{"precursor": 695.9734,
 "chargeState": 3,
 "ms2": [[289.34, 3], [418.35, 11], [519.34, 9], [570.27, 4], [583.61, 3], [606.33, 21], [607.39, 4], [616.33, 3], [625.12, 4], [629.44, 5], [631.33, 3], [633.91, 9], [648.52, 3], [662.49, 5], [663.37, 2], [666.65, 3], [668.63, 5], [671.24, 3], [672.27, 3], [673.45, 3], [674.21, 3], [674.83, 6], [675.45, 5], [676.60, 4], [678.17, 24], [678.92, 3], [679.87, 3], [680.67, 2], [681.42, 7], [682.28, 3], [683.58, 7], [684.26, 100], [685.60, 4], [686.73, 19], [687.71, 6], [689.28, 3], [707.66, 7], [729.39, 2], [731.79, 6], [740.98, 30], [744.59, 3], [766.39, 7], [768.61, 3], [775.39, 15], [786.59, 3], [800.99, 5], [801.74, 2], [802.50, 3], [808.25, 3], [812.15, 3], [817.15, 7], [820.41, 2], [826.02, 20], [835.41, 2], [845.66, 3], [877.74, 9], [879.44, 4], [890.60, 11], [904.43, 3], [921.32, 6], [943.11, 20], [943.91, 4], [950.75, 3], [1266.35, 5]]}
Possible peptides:
1. ASENM[Oxidation]MQLSEELTSTENR: 0.50
2. ASENMM[Oxidation]QLSEELTSTENR: 0.45
The fragments leave the site open.
Interpreted peaks, taking the likeliest candidate:
y2+	289.34
y3+	418.35
y4+	519.34
y5+	606.33
y5+ M+1	607.39
b11++	633.91
b13++	740.98
b14-H2O++	775.39
y7-H2O+	802.50
b7+	808.25
y7+	820.41
b15-H2O++	826.02
b16-H2O++	890.60
b8-NH3+	904.43
b8+	921.32

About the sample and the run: The study covers Bathymodiolus thermophilus and Bathymodiolus azoricus. The proteins were cleaved with trypsin. MS2 resolution: low (0.5 m/z tolerance).